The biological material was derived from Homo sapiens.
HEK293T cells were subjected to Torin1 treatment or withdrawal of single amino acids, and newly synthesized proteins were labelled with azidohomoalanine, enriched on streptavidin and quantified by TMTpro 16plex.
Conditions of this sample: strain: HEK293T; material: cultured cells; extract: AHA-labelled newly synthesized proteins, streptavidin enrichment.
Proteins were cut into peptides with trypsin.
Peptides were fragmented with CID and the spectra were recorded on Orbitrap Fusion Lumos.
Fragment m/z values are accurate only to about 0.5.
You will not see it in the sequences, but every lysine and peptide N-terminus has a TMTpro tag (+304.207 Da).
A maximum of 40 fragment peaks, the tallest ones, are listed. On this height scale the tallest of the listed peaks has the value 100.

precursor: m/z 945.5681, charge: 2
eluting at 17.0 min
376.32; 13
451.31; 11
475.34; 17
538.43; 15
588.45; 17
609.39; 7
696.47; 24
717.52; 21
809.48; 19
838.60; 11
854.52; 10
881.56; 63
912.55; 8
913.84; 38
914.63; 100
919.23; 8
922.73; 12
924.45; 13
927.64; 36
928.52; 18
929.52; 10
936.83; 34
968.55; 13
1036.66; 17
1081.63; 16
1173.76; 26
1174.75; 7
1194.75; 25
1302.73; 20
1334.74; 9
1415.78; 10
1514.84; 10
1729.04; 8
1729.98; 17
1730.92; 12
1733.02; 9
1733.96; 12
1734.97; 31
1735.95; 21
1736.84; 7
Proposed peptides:
1. AVIEHNLLSASK [confident, 99%]
PTMs: only the fixed ones
Calculated monoisotopic mass: 1889.1231 Da
Error: -0.8 ppm
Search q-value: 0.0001
Protein match: COP9 signalosome complex subunit 4 (COPS4, Q9BT78)
Position in protein: 303-314
Observed mass: 1889.122 Da
Labelled peaks:
- precursor-H2O^2, 936.83
- y8, 1173.76
- b8, 1194.75
- y4, 696.47
- b4, 717.52
- y9, 1302.73
- y5, 809.48
- b2, 475.34
- b3, 588.45
- y7, 1036.66
- b7, 1081.63
- y2, 538.43
- b1, 376.32
- b6, 968.55
- y6, 922.73
- y1, 451.31
- y11, 1514.84
- y10, 1415.78
- b5, 854.52
- b10-H2O, 1334.74
- y8 M+1, 1174.75
- y3, 609.39